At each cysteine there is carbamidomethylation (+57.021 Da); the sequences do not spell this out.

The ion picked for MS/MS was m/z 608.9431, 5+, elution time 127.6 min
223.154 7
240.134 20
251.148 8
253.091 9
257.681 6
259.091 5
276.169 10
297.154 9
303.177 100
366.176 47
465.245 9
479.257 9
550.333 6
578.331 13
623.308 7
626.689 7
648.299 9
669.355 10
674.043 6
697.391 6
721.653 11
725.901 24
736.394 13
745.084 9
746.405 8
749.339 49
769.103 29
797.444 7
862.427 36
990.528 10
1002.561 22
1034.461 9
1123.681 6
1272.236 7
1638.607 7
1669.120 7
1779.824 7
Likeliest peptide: GTVIDHIPAQIGFKLLSLFKLTETDQR
Confidence: probable, 90%
Not ruled out: none in contention
Elemental formula: C139H226N36O40
Precursor error: +1.1 ppm
Matched intensity: 72%
Backbone bonds with an ion: 9 of 26
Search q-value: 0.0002
Ion assignments: {"303.177": "y2", "749.339": "y6", "366.176": "y6-H2O++", "862.427": "y7", "769.103": "y20+++", "725.901": "y12++", "240.134": "b3-H2O", "736.394": "b7", "669.355": "y11++", "990.528": "y8", "276.169": "internal FK", "648.299": "y5", "297.154": "internal PAQ", "253.091": "internal DH", "465.245": "internal VIDH", "251.148": "internal HI", "223.154": "internal HI-CO", "623.308": "b6"}

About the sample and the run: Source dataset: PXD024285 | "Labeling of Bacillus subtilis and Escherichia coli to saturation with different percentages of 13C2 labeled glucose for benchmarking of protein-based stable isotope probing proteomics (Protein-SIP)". The study covers Escherichia coli and Bacillus subtilis subsp. subtilis 6051-HGW. The sample: strain: K12; material: cells; medium: M9 minimal medium with glucose; treatment: glucose-2-13C labeling; dose: 0% 13C2 glucose (natural abundance). The digesting enzyme was trypsin. Recorded with HCD fragmentation (instrument: Q Exactive Plus).